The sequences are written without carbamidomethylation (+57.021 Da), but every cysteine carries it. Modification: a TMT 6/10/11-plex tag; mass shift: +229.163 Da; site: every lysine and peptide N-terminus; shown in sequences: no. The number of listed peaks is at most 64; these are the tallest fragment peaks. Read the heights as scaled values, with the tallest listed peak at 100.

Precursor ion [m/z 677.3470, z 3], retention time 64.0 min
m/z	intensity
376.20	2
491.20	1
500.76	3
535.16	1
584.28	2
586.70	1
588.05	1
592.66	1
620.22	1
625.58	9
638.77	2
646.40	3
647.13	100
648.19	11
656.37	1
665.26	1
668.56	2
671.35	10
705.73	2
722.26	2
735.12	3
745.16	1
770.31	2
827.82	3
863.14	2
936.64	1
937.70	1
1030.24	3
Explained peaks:
  735.12 y_4
  500.76 y_6^2
  1030.24 b_8
  584.28 b_9^2
  770.31 b_12^2
  827.82 b_13^2
  671.35 precursor-18^3
Possible sequences:
1. SSMPLIGDHQDEDK - 99%
Modifications: only the fixed ones
Calculated mass: 2029.0192 Da
Share of listed intensity explained: 15%
Bond coverage: 5 of 13
Measured neutral mass: 2029.019 Da
Peptide ends: one end was not made by the enzyme
Stretches of unproven order: S1-D8, D11-E12

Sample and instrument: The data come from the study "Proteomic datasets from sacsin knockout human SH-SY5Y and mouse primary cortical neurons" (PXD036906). This one is from Mus musculus. Proteins were proteolysed with trypsin. MS/MS fragmentation: CID. The fragment scans are low resolution (about ±0.5 m/z).